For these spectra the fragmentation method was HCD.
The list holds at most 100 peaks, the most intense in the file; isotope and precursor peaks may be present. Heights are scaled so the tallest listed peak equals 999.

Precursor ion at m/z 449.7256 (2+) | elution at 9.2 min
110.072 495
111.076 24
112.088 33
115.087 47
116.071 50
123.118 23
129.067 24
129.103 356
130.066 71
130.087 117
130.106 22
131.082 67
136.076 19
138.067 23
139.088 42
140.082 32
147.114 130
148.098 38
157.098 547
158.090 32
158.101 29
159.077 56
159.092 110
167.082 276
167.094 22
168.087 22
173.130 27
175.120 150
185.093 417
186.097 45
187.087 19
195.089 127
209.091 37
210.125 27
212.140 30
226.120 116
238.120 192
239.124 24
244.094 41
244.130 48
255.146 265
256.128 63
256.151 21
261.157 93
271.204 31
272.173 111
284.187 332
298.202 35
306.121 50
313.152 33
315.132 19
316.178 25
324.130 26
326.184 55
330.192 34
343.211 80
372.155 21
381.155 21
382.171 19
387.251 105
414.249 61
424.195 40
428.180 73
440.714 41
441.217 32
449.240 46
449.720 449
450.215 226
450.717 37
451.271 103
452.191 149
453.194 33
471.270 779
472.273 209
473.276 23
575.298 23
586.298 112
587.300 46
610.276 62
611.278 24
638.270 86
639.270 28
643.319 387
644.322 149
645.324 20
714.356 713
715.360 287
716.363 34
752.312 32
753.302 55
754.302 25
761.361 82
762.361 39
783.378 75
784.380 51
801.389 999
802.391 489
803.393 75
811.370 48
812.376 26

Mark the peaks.
y1 +R = 175.12; y2 +P = 272.17; y3 +A = 343.21; y4 +A = 414.25; y5 +G = 471.27; y6 +D = 586.30; y7 +G = 643.32; y8 +A = 714.36; y9 +S = 801.39; b2 +PS = 185.09; b3 +A = 256.13; b4 +G = 313.15; b5 +D = 428.18; y2-NH3 = 255.15; y3-NH3 = 326.18; y9-H2O = 783.38; b2-H2O = 167.08; b3-H2O = 238.12; a2 = 157.10; int(AG) = 129.07; int(SA-CO) = 131.08; int(SA) = 159.08; int(AGD) = 244.09; int(DGAA) = 315.13; imm R-NH3 = 112.09; a2 13C = 158.10; b2-H2O 13C = 168.09; b2 13C = 186.10; b3-H2O 13C = 239.12; y2-NH3 13C = 256.15; y5 13C = 472.27; y5 13C2 = 473.28; y6 13C = 587.30; y7 13C = 644.32; y7 13C2 = 645.32; y8 13C = 715.36; y8 13C2 = 716.36; y9-H2O 13C = 784.38; y9 13C = 802.39; y9 13C2 = 803.39

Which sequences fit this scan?
PSAGDGAAPR
Confidence in the match: 99%
Also possible: none found

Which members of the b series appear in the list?
b2, b3, b4 and b5.

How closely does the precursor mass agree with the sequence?
By calculation the m/z is 449.7225, which means an error of +6.9 ppm.

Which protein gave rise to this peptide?
Chronophin (PDXP, Q96GD0), residues 133 to 142.

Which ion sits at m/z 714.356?
m/z 714.356, ion y8, the last 8 residues (AGDGAAPR), charge 1+.